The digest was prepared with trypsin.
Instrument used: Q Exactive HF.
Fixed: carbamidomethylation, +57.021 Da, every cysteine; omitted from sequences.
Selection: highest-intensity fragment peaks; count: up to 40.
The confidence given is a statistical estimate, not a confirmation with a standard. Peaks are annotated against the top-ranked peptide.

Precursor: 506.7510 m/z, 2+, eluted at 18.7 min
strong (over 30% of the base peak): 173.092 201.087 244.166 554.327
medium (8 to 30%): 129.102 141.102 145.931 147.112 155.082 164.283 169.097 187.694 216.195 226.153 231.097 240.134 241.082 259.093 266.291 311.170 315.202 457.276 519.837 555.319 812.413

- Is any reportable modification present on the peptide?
  None to report.

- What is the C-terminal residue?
  Lysine (K)

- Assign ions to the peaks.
  147.112 is y1; 244.166 is y2; 315.202 is y3; 457.276 is y5; 554.327 is y6; 812.413 is y8; 201.087 is b2; 129.102 is y1-H2O; 226.153 is y2-H2O; 173.092 is a2; 141.102 is internal PA-CO; 169.097 is internal PA; 231.097 is internal EE-CO; 240.134 is internal PAA; 241.082 is internal EE-H2O; 259.093 is internal EE; 311.170 is internal PAAA

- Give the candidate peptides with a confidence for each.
  AEEEPAAAPK
Confidence: 99%